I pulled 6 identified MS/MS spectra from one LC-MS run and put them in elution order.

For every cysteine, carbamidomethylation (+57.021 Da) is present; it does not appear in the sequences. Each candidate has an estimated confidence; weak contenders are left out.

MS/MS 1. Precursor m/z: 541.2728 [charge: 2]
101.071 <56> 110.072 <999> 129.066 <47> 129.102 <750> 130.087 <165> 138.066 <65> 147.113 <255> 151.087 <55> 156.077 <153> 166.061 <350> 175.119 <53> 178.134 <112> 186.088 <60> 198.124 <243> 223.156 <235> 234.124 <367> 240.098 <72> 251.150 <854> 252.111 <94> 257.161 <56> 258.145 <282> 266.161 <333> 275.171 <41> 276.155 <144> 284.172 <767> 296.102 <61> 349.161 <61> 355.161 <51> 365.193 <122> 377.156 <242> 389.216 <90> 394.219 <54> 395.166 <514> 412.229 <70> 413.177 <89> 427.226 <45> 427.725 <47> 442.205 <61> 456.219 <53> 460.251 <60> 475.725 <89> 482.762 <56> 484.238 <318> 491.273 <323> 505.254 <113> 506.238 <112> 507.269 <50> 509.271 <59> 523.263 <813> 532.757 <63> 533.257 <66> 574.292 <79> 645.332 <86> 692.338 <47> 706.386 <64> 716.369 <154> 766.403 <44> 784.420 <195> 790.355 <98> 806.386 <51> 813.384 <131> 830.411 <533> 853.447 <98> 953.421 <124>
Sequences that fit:
1. LHNAANANQK as its M+1 isotope - 90%
Observed mass: 1080.531 Da (M+1 peak)
Residues whose order the peaks leave open: none
Annotation:
101.071 <56> [immonium Q] 110.072 <999> [immonium H] 129.066 <47> [unassigned] 129.102 <750> [y1-H2O] 130.087 <165> [y1-NH3] 138.066 <65> [unassigned] 147.113 <255> [y1] 151.087 <55> [unassigned] 156.077 <153> [unassigned] 166.061 <350> [unassigned] 175.119 <53> [unassigned] 178.134 <112> [unassigned] 186.088 <60> [unassigned] 198.124 <243> [unassigned] 223.156 <235> [a2] 234.124 <367> [unassigned] 240.098 <72> [unassigned] 251.150 <854> [b2] 252.111 <94> [unassigned] 257.161 <56> [y2-H2O] 258.145 <282> [y2-NH3] 266.161 <333> [unassigned] 275.171 <41> [y2] 276.155 <144> [unassigned] 284.172 <767> [unassigned] 296.102 <61> [unassigned] 349.161 <61> [unassigned] 355.161 <51> [unassigned] 365.193 <122> [b3] 377.156 <242> [unassigned] 389.216 <90> [y3] 394.219 <54> [unassigned] 395.166 <514> [unassigned] 412.229 <70> [unassigned] 413.177 <89> [unassigned] 427.226 <45> [unassigned] 427.725 <47> [unassigned] 442.205 <61> [unassigned] 456.219 <53> [unassigned] 460.251 <60> [y4] 475.725 <89> [y9-NH3^2] 482.762 <56> [unassigned] 484.238 <318> [y9^2] 491.273 <323> [unassigned] 505.254 <113> [unassigned] 506.238 <112> [unassigned] 507.269 <50> [b5] 509.271 <59> [unassigned] 523.263 <813> [unassigned] 532.757 <63> [unassigned] 533.257 <66> [unassigned] 574.292 <79> [y5] 645.332 <86> [y6] 692.338 <47> [unassigned] 706.386 <64> [unassigned] 716.369 <154> [y7] 766.403 <44> [unassigned] 784.420 <195> [unassigned] 790.355 <98> [unassigned] 806.386 <51> [b8] 813.384 <131> [y8-NH3] 830.411 <533> [y8] 853.447 <98> [unassigned] 953.421 <124> [unassigned]

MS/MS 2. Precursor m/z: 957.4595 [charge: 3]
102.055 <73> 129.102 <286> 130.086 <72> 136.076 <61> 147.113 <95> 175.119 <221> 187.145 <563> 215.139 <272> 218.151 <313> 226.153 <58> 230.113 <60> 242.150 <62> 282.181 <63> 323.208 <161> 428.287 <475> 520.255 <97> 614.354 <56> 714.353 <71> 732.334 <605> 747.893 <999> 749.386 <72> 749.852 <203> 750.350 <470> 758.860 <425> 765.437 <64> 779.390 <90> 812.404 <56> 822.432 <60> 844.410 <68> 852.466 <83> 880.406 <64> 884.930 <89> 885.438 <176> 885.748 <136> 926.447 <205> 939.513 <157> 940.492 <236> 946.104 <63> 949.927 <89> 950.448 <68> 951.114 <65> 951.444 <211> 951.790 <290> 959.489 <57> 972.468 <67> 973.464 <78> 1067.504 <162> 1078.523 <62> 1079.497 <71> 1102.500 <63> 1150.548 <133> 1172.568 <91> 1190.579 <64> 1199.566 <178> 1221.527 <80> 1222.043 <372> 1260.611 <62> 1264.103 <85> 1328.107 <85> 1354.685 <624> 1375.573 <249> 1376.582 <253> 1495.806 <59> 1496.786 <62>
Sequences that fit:
1. TLEENKEEEGSEPPKAETQEGEPIAK as its M+1 isotope - 90%
Observed mass: 2869.357 Da (M+1 peak)
Residues whose order the peaks leave open: T1-L2, E3-E7, G10-S11, P13-K15, E17-E20, G21-E22, P23-I24
Annotation:
102.055 <73> [immonium E] 129.102 <286> [y1-H2O] 130.086 <72> [y1-NH3] 136.076 <61> [unassigned] 147.113 <95> [y1] 175.119 <221> [unassigned] 187.145 <563> [a2] 215.139 <272> [b2] 218.151 <313> [y2] 226.153 <58> [unassigned] 230.113 <60> [unassigned] 242.150 <62> [unassigned] 282.181 <63> [internal PIA] 323.208 <161> [internal PPK] 428.287 <475> [y4] 520.255 <97> [unassigned] 614.354 <56> [y6] 714.353 <71> [unassigned] 732.334 <605> [unassigned] 747.893 <999> [y14^2] 749.386 <72> [unassigned] 749.852 <203> [unassigned] 750.350 <470> [unassigned] 758.860 <425> [unassigned] 765.437 <64> [unassigned] 779.390 <90> [unassigned] 812.404 <56> [y15^2] 822.432 <60> [unassigned] 844.410 <68> [b7] 852.466 <83> [unassigned] 880.406 <64> [unassigned] 884.930 <89> [b16^2] 885.438 <176> [b16^2 13C] 885.748 <136> [y24^3] 926.447 <205> [unassigned] 939.513 <157> [unassigned] 940.492 <236> [unassigned] 946.104 <63> [unassigned] 949.927 <89> [unassigned] 950.448 <68> [unassigned] 951.114 <65> [p-H2O^3] 951.444 <211> [p-NH3^3] 951.790 <290> [unassigned] 959.489 <57> [unassigned] 972.468 <67> [unassigned] 973.464 <78> [b8] 1067.504 <162> [unassigned] 1078.523 <62> [unassigned] 1079.497 <71> [unassigned] 1102.500 <63> [b9] 1150.548 <133> [unassigned] 1172.568 <91> [y11] 1190.579 <64> [y22-NH3^2] 1199.566 <178> [unassigned] 1221.527 <80> [b22^2] 1222.043 <372> [unassigned] 1260.611 <62> [unassigned] 1264.103 <85> [unassigned] 1328.107 <85> [y24^2] 1354.685 <624> [unassigned] 1375.573 <249> [b12] 1376.582 <253> [b12 13C] 1495.806 <59> [unassigned] 1496.786 <62> [unassigned]

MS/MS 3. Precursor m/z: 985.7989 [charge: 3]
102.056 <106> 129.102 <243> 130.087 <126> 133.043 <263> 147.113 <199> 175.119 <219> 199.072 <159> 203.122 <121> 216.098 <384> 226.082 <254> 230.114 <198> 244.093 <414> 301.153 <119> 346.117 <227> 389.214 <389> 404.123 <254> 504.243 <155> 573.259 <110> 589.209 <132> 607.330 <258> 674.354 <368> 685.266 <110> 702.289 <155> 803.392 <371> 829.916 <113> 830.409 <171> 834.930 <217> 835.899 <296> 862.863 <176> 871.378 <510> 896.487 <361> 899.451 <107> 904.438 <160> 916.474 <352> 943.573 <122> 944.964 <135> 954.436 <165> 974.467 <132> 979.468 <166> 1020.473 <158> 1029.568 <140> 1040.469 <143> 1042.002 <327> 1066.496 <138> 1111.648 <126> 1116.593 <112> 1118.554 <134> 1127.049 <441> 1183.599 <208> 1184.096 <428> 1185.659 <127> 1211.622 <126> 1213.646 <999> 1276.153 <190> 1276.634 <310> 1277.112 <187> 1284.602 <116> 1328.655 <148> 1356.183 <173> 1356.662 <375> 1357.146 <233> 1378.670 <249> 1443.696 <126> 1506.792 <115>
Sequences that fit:
1. NECGQLGLGHTESKDDPSLIEGLDNQK as its M+1 isotope - 90%
Observed mass: 2954.375 Da (M+1 peak)
Residues whose order the peaks leave open: N1-E2, G4-Q5, G7-L8, G9-H10, T11-E12, S13-K14, G22-L23, N25-Q26
Annotation:
102.056 <106> [immonium E] 129.102 <243> [y1-H2O] 130.087 <126> [y1-NH3] 133.043 <263> [immonium C(cam)] 147.113 <199> [y1] 175.119 <219> [unassigned] 199.072 <159> [unassigned] 203.122 <121> [unassigned] 216.098 <384> [a2] 226.082 <254> [b2-H2O] 230.114 <198> [unassigned] 244.093 <414> [b2] 301.153 <119> [unassigned] 346.117 <227> [internal CGQ] 389.214 <389> [y3] 404.123 <254> [b3] 504.243 <155> [y4] 573.259 <110> [unassigned] 589.209 <132> [b5] 607.330 <258> [y11^2] 674.354 <368> [y6] 685.266 <110> [b6-NH3] 702.289 <155> [b6] 803.392 <371> [y7] 829.916 <113> [y15^2] 830.409 <171> [unassigned] 834.930 <217> [unassigned] 835.899 <296> [unassigned] 862.863 <176> [b16-NH3^2] 871.378 <510> [b16^2] 896.487 <361> [unassigned] 899.451 <107> [y8-NH3] 904.438 <160> [y25^3] 916.474 <352> [y8] 943.573 <122> [unassigned] 944.964 <135> [y17^2] 954.436 <165> [unassigned] 974.467 <132> [unassigned] 979.468 <166> [p-H2O^3] 1020.473 <158> [unassigned] 1029.568 <140> [y9] 1040.469 <143> [unassigned] 1042.002 <327> [y19^2] 1066.496 <138> [unassigned] 1111.648 <126> [unassigned] 1116.593 <112> [y10] 1118.554 <134> [y21-NH3^2] 1127.049 <441> [y21^2] 1183.599 <208> [y22^2] 1184.096 <428> [y22^2 13C] 1185.659 <127> [unassigned] 1211.622 <126> [unassigned] 1213.646 <999> [y11] 1276.153 <190> [y24^2] 1276.634 <310> [unassigned] 1277.112 <187> [unassigned] 1284.602 <116> [unassigned] 1328.655 <148> [unassigned] 1356.183 <173> [unassigned] 1356.662 <375> [unassigned] 1357.146 <233> [unassigned] 1378.670 <249> [unassigned] 1443.696 <126> [y13] 1506.792 <115> [unassigned]

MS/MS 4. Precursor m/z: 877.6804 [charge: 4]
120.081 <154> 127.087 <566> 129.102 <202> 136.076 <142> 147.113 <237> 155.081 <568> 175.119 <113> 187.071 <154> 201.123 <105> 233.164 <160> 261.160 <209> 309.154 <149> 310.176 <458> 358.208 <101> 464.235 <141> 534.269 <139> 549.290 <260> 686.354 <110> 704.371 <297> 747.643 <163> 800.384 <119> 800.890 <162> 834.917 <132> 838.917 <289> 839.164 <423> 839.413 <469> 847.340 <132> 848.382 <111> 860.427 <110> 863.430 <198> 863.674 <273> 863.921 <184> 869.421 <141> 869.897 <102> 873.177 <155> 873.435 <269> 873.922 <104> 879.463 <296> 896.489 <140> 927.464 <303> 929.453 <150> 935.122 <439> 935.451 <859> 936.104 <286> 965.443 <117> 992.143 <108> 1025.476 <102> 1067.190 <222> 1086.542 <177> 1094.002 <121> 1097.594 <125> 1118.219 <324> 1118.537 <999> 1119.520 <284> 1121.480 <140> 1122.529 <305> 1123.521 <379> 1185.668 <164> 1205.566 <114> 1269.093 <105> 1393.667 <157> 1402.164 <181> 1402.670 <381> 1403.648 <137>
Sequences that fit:
1. GPPGPQGLPGLAGTAGEPGRDGNPGSDGLPGRDGSPGGK as its M+1 isotope - 90%
Observed mass: 3506.692 Da (M+1 peak)
Residues whose order the peaks leave open: G1-P2, P3-G4, P5-Q6, G7-L8, P9-A15, G16-E17, P18-D27, G28-L29, P30-S35
Annotation:
120.081 <154> [unassigned] 127.087 <566> [a2] 129.102 <202> [y1-H2O] 136.076 <142> [unassigned] 147.113 <237> [y1] 155.081 <568> [b2] 175.119 <113> [unassigned] 187.071 <154> [unassigned] 201.123 <105> [unassigned] 233.164 <160> [unassigned] 261.160 <209> [y3] 309.154 <149> [b4] 310.176 <458> [unassigned] 358.208 <101> [y4] 464.235 <141> [y10^2] 534.269 <139> [b6] 549.290 <260> [y12^2] 686.354 <110> [b8-H2O] 704.371 <297> [b8] 747.643 <163> [unassigned] 800.384 <119> [unassigned] 800.890 <162> [unassigned] 834.917 <132> [unassigned] 838.917 <289> [y37^4] 839.164 <423> [y37^4 13C] 839.413 <469> [y37^4 13C2] 847.340 <132> [unassigned] 848.382 <111> [unassigned] 860.427 <110> [unassigned] 863.430 <198> [unassigned] 863.674 <273> [unassigned] 863.921 <184> [unassigned] 869.421 <141> [unassigned] 869.897 <102> [unassigned] 873.177 <155> [p-NH3^4] 873.435 <269> [p-NH3^4 13C] 873.922 <104> [unassigned] 879.463 <296> [unassigned] 896.489 <140> [unassigned] 927.464 <303> [y10] 929.453 <150> [unassigned] 935.122 <439> [y31^3] 935.451 <859> [y31^3 13C] 936.104 <286> [unassigned] 965.443 <117> [unassigned] 992.143 <108> [unassigned] 1025.476 <102> [y22^2] 1067.190 <222> [unassigned] 1086.542 <177> [unassigned] 1094.002 <121> [unassigned] 1097.594 <125> [unassigned] 1118.219 <324> [y37^3] 1118.537 <999> [y24^2] 1119.520 <284> [unassigned] 1121.480 <140> [unassigned] 1122.529 <305> [unassigned] 1123.521 <379> [unassigned] 1185.668 <164> [unassigned] 1205.566 <114> [b27^2] 1269.093 <105> [unassigned] 1393.667 <157> [y31-NH3^2] 1402.164 <181> [y31^2] 1402.670 <381> [y31^2 13C] 1403.648 <137> [unassigned]

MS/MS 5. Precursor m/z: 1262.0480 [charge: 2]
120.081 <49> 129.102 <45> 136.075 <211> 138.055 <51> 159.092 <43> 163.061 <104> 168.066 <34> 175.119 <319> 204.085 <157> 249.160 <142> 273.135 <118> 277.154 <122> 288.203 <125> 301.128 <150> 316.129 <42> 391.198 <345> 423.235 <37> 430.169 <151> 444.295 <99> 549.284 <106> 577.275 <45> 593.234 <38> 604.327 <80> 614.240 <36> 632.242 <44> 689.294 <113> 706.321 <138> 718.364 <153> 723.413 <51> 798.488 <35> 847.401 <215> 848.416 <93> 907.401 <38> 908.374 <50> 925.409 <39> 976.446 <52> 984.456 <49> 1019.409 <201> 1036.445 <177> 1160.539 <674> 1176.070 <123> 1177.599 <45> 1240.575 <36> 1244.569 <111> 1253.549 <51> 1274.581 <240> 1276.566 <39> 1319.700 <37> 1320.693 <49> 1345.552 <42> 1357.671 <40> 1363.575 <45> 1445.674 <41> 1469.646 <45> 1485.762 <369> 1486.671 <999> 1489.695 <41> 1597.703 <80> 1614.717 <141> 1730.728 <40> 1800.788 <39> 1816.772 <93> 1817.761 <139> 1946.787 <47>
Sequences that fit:
1. YLNWESDQPDNPSEENCGVIR as its M+1 isotope - 85%
2. other - 15%
Observed mass: 2522.081 Da (M+1 peak)
Residues whose order the peaks leave open: Y1-L2, S6-D7, P9-D10, P12-S13, G18-V19
Annotation:
120.081 <49> [unassigned] 129.102 <45> [unassigned] 136.075 <211> [immonium Y] 138.055 <51> [unassigned] 159.092 <43> [immonium W] 163.061 <104> [unassigned] 168.066 <34> [unassigned] 175.119 <319> [y1] 204.085 <157> [unassigned] 249.160 <142> [a2] 273.135 <118> [internal NW-CO] 277.154 <122> [b2] 288.203 <125> [y2] 301.128 <150> [internal NW] 316.129 <42> [internal WE] 391.198 <345> [b3] 423.235 <37> [unassigned] 430.169 <151> [internal NWE] 444.295 <99> [y4] 549.284 <106> [a4] 577.275 <45> [b4] 593.234 <38> [unassigned] 604.327 <80> [y5] 614.240 <36> [unassigned] 632.242 <44> [unassigned] 689.294 <113> [b5-NH3] 706.321 <138> [b5] 718.364 <153> [y6] 723.413 <51> [unassigned] 798.488 <35> [unassigned] 847.401 <215> [y7] 848.416 <93> [unassigned] 907.401 <38> [unassigned] 908.374 <50> [b7] 925.409 <39> [unassigned] 976.446 <52> [y8] 984.456 <49> [unassigned] 1019.409 <201> [b8-NH3] 1036.445 <177> [b8] 1160.539 <674> [y10] 1176.070 <123> [unassigned] 1177.599 <45> [unassigned] 1240.575 <36> [unassigned] 1244.569 <111> [unassigned] 1253.549 <51> [unassigned] 1274.581 <240> [y11] 1276.566 <39> [unassigned] 1319.700 <37> [unassigned] 1320.693 <49> [unassigned] 1345.552 <42> [b11-NH3] 1357.671 <40> [unassigned] 1363.575 <45> [unassigned] 1445.674 <41> [unassigned] 1469.646 <45> [y13-NH3] 1485.762 <369> [unassigned] 1486.671 <999> [y13] 1489.695 <41> [unassigned] 1597.703 <80> [y14-NH3] 1614.717 <141> [y14] 1730.728 <40> [unassigned] 1800.788 <39> [unassigned] 1816.772 <93> [y16] 1817.761 <139> [y16 13C] 1946.787 <47> [unassigned]

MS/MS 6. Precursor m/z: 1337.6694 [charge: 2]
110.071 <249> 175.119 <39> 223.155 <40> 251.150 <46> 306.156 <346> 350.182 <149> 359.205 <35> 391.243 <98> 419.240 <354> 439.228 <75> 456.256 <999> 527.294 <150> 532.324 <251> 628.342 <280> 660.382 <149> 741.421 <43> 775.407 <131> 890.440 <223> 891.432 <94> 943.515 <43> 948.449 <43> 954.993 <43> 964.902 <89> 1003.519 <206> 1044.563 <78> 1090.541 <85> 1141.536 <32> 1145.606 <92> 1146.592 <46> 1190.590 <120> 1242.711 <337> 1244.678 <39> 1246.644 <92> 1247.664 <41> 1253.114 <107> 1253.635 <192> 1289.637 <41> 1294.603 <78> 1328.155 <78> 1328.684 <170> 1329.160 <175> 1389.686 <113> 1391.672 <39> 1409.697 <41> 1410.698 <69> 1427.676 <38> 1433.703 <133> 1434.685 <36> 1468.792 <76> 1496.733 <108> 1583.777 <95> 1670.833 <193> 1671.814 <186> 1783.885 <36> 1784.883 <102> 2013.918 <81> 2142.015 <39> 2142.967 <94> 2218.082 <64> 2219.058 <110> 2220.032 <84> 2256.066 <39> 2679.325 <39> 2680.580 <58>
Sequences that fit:
1. PAHLLQDDISSSYTTTTTITAPPSR as its M+1 isotope - 90%
Observed mass: 2673.324 Da (M+1 peak)
Residues whose order the peaks leave open: P1-A2, S12-Y13, P23-S24
Annotation:
110.071 <249> [immonium H] 175.119 <39> [y1] 223.155 <40> [internal HL-CO] 251.150 <46> [internal HL] 306.156 <346> [b3] 350.182 <149> [unassigned] 359.205 <35> [y3] 391.243 <98> [a4] 419.240 <354> [b4] 439.228 <75> [y4-NH3] 456.256 <999> [y4] 527.294 <150> [y5] 532.324 <251> [b5] 628.342 <280> [y6] 660.382 <149> [b6] 741.421 <43> [y7] 775.407 <131> [b7] 890.440 <223> [b8] 891.432 <94> [unassigned] 943.515 <43> [y9] 948.449 <43> [unassigned] 954.993 <43> [unassigned] 964.902 <89> [unassigned] 1003.519 <206> [b9] 1044.563 <78> [y10] 1090.541 <85> [b10] 1141.536 <32> [unassigned] 1145.606 <92> [y11] 1146.592 <46> [unassigned] 1190.590 <120> [unassigned] 1242.711 <337> [unassigned] 1244.678 <39> [unassigned] 1246.644 <92> [y12] 1247.664 <41> [unassigned] 1253.114 <107> [y23^2] 1253.635 <192> [unassigned] 1289.637 <41> [unassigned] 1294.603 <78> [unassigned] 1328.155 <78> [p-H2O^2] 1328.684 <170> [unassigned] 1329.160 <175> [unassigned] 1389.686 <113> [unassigned] 1391.672 <39> [unassigned] 1409.697 <41> [unassigned] 1410.698 <69> [unassigned] 1427.676 <38> [b13] 1433.703 <133> [unassigned] 1434.685 <36> [unassigned] 1468.792 <76> [unassigned] 1496.733 <108> [y14] 1583.777 <95> [y15] 1670.833 <193> [y16] 1671.814 <186> [unassigned] 1783.885 <36> [y17] 1784.883 <102> [y17 13C] 2013.918 <81> [unassigned] 2142.015 <39> [y20] 2142.967 <94> [unassigned] 2218.082 <64> [b21] 2219.058 <110> [unassigned] 2220.032 <84> [unassigned] 2256.066 <39> [unassigned] 2679.325 <39> [unassigned] 2680.580 <58> [unassigned]

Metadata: Sample from Homo sapiens. Sample conditions: material: cell line; strain: A2780. Cleaved with trypsin. Precursor fragmentation: HCD.